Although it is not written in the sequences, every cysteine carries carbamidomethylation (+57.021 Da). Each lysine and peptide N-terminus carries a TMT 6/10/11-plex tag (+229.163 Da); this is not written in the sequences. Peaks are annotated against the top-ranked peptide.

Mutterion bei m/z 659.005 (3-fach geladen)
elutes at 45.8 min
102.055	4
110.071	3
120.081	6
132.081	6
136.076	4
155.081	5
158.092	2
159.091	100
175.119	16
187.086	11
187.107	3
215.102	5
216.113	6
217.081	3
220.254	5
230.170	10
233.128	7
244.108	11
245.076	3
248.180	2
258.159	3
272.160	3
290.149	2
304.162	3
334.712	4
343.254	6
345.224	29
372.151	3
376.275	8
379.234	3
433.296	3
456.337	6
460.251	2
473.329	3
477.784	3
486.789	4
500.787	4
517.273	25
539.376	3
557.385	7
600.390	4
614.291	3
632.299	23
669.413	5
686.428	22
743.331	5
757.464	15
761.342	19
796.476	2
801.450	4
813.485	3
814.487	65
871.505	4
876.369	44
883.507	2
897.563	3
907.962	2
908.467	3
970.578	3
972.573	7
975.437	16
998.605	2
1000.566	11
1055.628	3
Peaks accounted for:
mz,ion
175.119,y1
345.224,y3
460.251,y4
517.273,y5
632.299,y6
761.342,y7
876.369,y8
975.437,y9
343.254,b1
456.337,b2
557.385,b3
686.428,b4
757.464,b5
814.487,b6
1000.566,b7
158.092,y1-NH3
614.291,y6-H2O
743.331,y7-H2O
539.376,b3-H2O
796.476,b6-H2O
972.573,a7
187.107,int(VD-CO)
215.102,int(VD)
216.113,int(GW-CO)
217.081,int(DE-CO)
244.108,int(GW)
245.076,int(DE)
102.055,E immonium
159.091,W immonium
230.170,whole tag
Proposed peptide: LLTEAGWVDEN(deam)GDGIR
Estimated confidence: 0.99
Elemental formula: C83[13C]4H136N21[15N]O30
Monoisotopic mass: 1973.9897 Da
Intensity explained: 78%
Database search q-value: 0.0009

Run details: The sample comes from Oceanidesulfovibrio marinus. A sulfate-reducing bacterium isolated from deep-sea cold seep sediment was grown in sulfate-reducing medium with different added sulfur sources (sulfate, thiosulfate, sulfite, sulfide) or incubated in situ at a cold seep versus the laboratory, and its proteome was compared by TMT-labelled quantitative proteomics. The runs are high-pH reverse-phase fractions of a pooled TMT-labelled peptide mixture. Sample details: run type: fraction series; strain: CS1; material: cells. Digest: trypsin. Mass spectrometer Q Exactive Plus, fragmentation HCD.